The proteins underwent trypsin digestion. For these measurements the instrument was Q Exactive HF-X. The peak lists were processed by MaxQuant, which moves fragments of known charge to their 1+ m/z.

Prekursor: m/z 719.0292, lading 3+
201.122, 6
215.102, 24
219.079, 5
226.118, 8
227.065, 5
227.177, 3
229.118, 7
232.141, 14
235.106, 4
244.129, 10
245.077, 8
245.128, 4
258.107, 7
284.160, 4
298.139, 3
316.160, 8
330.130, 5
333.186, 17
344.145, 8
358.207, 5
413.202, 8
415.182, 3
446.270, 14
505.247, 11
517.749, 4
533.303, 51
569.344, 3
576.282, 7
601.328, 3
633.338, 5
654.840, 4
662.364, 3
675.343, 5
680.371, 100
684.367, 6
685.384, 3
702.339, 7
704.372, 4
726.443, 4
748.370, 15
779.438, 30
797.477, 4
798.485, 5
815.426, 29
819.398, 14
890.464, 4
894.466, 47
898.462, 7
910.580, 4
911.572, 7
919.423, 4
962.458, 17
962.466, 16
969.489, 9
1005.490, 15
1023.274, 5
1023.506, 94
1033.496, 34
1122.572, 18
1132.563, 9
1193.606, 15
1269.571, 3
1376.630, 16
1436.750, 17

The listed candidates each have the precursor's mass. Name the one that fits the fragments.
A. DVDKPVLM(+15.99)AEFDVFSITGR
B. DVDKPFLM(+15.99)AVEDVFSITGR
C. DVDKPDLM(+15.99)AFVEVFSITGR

B
Matched ions (b and y): 11 for A, 18 for B and 10 for C.

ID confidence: 99%
Identified fragments: 201.122 int. SI | 215.102 b2 | 219.079 int. M(+15.99)A | 227.065 int. ED-H2O | 229.118 int. VE | 232.141 y2 | 235.106 int. FS | 244.129 int. DK | 245.077 int. ED | 245.128 int. PF | 316.160 y3-NH3 | 330.130 b3 | 333.186 y3 | 344.145 int. VED | 415.182 int. AVED | 446.270 y4 | 505.247 int. PFLM(+15.99) | 533.303 y5 | 576.282 int. PFLM(+15.99)A | 662.364 y6-H2O | 680.371 y6 | 702.339 b6 | 779.438 y7 | 815.426 b7 | 894.466 y8 | 898.462 b8-CH4SO | 962.466 b8 | 1005.490 y9-H2O | 1023.506 y9 | 1033.496 b9 | 1122.572 y10 | 1132.563 b10 | 1193.606 y11 | 1376.630 b12